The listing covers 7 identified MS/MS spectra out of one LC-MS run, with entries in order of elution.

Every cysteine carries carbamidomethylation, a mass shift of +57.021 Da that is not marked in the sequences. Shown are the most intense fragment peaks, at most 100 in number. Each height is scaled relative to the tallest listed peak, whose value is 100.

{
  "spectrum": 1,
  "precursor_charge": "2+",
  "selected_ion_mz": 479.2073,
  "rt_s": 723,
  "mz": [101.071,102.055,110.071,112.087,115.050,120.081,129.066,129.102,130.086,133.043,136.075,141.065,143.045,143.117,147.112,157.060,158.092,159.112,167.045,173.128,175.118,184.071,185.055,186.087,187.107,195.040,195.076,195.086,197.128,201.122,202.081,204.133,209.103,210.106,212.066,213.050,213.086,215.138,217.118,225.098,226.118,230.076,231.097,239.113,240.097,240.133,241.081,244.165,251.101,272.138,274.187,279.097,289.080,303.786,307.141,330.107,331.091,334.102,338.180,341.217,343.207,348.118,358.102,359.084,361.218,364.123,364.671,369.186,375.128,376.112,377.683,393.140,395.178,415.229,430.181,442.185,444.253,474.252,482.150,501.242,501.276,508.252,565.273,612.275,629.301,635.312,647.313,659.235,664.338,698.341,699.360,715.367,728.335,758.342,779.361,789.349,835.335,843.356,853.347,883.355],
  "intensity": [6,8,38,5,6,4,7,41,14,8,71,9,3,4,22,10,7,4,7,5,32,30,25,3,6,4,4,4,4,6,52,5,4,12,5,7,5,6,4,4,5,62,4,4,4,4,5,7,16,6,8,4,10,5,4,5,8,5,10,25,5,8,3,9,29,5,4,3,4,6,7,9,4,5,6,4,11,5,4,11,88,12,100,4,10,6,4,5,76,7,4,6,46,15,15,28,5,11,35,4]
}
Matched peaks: 565.273 [y5]; 501.276 [y5-CH4SO]; 664.338 [y6-CH4SO]; 136.075 [imm Y]; 230.076 [b2]; 202.081 [a2]; 728.335 [y6]; 175.118 [y1]; 361.218 [y3]; 779.361 [y7-CH4SO]; 508.252 [y4]; 843.356 [y7]; 444.253 [y4-CH4SO]; 393.140 [b3]; 274.187 [y2]; 158.092 [y1-NH3]; 213.050 [b2-NH3]; 376.112 [b3-NH3]; 212.066 [b2-H2O]; 343.207 [y3-H2O]; 112.087 [imm R-NH3]; 364.671 [y6^2]; 375.128 [b3-H2O]
Sequence: NDYGM(+15.99)SVR
Probability: 0.99

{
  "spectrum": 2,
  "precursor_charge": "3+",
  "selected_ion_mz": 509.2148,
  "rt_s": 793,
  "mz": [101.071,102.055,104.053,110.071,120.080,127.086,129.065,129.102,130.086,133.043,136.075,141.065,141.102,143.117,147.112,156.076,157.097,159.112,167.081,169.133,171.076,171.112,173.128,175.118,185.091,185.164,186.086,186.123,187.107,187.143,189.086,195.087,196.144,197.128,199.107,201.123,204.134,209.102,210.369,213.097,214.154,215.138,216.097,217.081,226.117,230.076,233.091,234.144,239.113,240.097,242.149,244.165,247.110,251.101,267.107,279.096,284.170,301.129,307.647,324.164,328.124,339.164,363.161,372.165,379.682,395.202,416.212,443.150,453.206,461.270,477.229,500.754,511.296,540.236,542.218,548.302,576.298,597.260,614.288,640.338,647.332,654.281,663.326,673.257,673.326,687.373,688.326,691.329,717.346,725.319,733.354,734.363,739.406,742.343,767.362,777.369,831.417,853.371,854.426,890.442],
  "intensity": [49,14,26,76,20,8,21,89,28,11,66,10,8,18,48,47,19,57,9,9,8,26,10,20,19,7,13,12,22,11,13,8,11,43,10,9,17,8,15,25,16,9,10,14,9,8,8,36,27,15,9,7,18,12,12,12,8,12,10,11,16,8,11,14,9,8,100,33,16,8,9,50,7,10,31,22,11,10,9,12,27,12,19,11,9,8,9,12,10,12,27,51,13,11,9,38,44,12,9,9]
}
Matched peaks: 110.071 [imm H]; 159.112 [a2]; 101.071 [imm Q]; 156.076 [y1]; 443.150 [y4]; 542.218 [y5]; 104.053 [imm M]; 213.097 [y2]; 187.107 [b2]; 328.124 [y3]; 453.206 [b4]; 102.055 [imm E]; 853.371 [b8]; 725.319 [b7]; 363.161 [b7^2]; 673.257 [y6]; 324.164 [b3]; 597.260 [b6]; 540.236 [b5]; 195.087 [y2-H2O]
Sequence: SVHESGQQMVDDGH
Probability: 0.99

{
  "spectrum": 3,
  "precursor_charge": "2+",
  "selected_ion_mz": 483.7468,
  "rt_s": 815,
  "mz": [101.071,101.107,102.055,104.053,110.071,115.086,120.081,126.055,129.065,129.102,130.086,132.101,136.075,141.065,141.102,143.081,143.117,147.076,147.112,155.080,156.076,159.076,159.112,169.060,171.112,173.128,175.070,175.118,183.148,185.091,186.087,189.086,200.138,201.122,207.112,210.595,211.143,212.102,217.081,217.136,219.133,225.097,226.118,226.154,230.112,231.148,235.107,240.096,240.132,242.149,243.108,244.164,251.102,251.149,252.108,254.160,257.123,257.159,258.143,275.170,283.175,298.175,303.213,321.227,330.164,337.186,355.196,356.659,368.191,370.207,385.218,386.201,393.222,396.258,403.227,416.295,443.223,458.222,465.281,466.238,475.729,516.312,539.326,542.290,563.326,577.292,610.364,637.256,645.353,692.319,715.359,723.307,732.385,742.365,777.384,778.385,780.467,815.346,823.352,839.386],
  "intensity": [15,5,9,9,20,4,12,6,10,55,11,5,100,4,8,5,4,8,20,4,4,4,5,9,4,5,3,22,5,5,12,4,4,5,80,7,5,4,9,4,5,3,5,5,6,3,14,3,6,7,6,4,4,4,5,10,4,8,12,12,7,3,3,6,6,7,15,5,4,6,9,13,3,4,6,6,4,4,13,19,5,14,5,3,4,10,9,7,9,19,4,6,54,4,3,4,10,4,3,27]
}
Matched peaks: 136.075 [imm Y]; 207.112 [a2]; 129.102 [y1-H2O]; 732.385 [y6]; 147.112 [y1]; 692.319 [b6]; 101.071 [imm Q]; 516.312 [y4]; 235.107 [b2]; 386.201 [y3-NH3]; 275.170 [y2]; 258.143 [y2-NH3]; 130.086 [y1-NH3]; 645.353 [y5]; 102.055 [imm E]; 385.218 [y3-H2O]; 257.159 [y2-H2O]; 370.207 [int. LQQ]; 330.164 [int. SEL]; 403.227 [y3]; 101.107 [imm K]; 458.222 [int. SELQ]; 715.359 [y6-NH3]
Sequence: AYSELQQK
Probability: 0.99

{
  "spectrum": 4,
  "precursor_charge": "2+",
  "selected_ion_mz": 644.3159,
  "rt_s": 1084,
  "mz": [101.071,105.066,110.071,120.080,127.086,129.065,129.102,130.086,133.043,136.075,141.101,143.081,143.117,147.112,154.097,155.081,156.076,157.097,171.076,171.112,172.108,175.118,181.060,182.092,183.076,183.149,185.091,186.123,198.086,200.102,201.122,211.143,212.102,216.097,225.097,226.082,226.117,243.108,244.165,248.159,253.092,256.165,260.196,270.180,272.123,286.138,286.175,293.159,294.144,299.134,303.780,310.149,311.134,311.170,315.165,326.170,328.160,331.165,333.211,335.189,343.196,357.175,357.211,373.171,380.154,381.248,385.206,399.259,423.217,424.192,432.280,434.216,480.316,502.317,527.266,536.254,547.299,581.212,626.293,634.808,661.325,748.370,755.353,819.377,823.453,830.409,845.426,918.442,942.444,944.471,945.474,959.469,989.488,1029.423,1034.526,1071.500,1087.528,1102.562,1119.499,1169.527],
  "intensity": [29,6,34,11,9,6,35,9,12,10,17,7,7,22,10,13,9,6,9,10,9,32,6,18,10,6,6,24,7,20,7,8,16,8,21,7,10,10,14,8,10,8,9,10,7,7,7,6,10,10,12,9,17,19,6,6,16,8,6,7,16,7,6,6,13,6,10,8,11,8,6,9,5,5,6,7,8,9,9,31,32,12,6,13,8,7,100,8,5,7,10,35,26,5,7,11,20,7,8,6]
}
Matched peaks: 845.426 [y7]; 959.469 [y8]; 175.118 [y1]; 634.808 [parent-H2O^2]; 101.071 [a1]; 200.102 [b2]; 1087.528 [y9]; 182.092 [b2-H2O]; 311.134 [b3-NH3]; 328.160 [b3]; 748.370 [y6]; 423.217 [y7^2]; 299.134 [int. NPS]; 183.076 [b2-NH3]; 626.293 [b6]; 172.108 [a2]; 434.216 [y3]; 310.149 [b3-H2O]; 424.192 [b4-H2O]; 547.299 [y4]; 315.165 [int. SNI]; 942.444 [y8-NH3]
Sequence: QAQNPSNIQMR via the M+1 peak
Probability: 0.99

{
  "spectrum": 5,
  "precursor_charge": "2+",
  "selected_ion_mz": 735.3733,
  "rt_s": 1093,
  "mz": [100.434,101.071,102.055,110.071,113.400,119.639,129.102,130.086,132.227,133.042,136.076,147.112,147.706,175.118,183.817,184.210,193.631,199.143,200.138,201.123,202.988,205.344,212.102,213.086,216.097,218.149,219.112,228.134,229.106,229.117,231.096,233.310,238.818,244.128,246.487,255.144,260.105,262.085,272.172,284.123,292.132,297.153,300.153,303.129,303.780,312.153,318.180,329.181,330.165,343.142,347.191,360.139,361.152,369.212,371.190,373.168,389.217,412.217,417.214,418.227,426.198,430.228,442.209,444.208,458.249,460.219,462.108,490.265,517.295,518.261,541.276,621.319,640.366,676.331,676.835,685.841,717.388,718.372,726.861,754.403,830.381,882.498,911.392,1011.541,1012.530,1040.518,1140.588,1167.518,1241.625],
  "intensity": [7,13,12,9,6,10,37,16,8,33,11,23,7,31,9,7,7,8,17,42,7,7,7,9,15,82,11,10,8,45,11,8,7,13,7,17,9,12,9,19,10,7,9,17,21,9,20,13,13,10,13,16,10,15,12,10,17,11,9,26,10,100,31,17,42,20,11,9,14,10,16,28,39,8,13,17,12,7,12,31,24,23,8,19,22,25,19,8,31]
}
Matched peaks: 430.228 [y4]; 218.149 [y2]; 229.117 [b2]; 201.123 [a2]; 640.366 [y6]; 129.102 [y1-H2O]; 754.403 [y7]; 1241.625 [y11]; 621.319 [y11^2]; 1040.518 [b9]; 830.381 [b7]; 147.112 [y1]; 882.498 [y8]; 1012.530 [a9]; 1011.541 [y9]; 1140.588 [y10]; 284.123 [int. PDA]; 200.138 [y2-H2O]; 685.841 [y12^2]; 360.139 [int. ETE]; 130.086 [y1-NH3]; 330.165 [b3]; 676.835 [y12-H2O^2]; 102.055 [imm E]; 726.861 [parent-NH3^2]; 231.096 [int. ET]; 412.217 [y4-H2O]; 312.153 [b3-H2O]; 213.086 [int. PD]; 212.102 [int. NP]
Sequence: VETEEKNPLPDAK
Probability: 0.99

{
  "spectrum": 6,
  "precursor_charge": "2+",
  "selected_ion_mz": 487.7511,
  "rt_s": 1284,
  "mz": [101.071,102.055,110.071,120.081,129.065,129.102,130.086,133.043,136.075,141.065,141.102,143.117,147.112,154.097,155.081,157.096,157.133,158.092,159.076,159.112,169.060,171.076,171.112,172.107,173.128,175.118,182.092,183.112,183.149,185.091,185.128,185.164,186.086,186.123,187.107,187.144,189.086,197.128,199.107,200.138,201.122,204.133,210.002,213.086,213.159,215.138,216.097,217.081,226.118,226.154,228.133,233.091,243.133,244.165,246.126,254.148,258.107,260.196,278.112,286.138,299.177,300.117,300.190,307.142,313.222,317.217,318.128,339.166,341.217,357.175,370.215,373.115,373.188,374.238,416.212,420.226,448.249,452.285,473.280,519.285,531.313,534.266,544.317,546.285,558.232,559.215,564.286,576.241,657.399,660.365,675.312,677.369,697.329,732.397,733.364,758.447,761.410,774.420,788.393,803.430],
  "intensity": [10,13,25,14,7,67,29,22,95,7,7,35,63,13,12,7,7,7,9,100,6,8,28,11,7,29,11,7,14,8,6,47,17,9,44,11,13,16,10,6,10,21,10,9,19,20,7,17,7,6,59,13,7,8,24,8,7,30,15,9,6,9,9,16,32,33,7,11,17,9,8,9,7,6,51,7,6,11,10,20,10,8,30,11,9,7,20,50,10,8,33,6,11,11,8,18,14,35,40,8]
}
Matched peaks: 159.112 [a2]; 129.102 [y1-H2O]; 147.112 [y1]; 416.212 [y4]; 576.241 [y5]; 187.107 [b2]; 788.393 [y7]; 675.312 [y6]; 130.086 [y1-NH3]; 133.043 [imm C(cam)]; 204.133 [y2]; 186.123 [y2-H2O]; 558.232 [y5-H2O]; 300.190 [b3]; 373.115 [int. CPD]; 373.188 [int. LVC]; 559.215 [y5-NH3]
Sequence: SVLVCPDGK
Probability: 0.99

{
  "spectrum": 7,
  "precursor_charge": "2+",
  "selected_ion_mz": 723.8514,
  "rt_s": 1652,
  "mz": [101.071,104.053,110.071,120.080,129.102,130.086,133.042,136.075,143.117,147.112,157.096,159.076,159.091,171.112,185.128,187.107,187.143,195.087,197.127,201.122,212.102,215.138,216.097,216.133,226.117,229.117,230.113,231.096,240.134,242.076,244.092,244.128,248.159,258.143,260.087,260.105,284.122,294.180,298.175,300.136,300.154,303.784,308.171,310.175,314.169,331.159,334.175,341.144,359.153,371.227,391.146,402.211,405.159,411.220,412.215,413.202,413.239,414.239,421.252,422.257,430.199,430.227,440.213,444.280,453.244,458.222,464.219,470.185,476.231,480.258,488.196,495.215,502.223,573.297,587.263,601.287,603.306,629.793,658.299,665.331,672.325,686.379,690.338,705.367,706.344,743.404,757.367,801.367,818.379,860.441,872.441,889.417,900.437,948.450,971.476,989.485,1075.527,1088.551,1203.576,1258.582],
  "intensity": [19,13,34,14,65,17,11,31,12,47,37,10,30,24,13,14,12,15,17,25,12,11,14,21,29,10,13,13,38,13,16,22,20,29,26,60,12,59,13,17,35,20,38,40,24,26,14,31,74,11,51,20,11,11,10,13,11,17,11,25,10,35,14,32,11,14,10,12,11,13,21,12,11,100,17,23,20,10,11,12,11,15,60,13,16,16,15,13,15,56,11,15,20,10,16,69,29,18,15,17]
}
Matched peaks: 359.153 [b4]; 989.485 [y10]; 129.102 [a2]; 690.338 [y7]; 860.441 [y9]; 240.134 [int. GIS-H2O]; 157.096 [b2]; 300.154 [int. EGI]; 430.227 [a5]; 341.144 [b4-H2O]; 226.117 [b3-H2O]; 258.143 [int. GIS]; 260.087 [int. GSD]; 331.159 [a4]; 171.112 [y2-H2O]; 244.128 [b3]; 216.133 [a3]; 603.306 [y6]; 402.211 [y8^2]; 1088.551 [y11]; 1258.582 [b13]; 587.263 [b6]; 971.476 [y10-H2O]; 757.367 [b8]; 1203.576 [y12]; 458.222 [b5]; 440.213 [b5-H2O]; 242.076 [int. GSD-H2O]; 672.325 [y7-H2O]; 629.793 [b13^2]
Sequence: VGSDVEGISKGDNVA
Probability: 0.99

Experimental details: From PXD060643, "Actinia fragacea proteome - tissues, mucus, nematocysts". The analysed material came from Actinia fragacea. Digested with trypsin. Spectra from Q Exactive HF, fragmentation method HCD.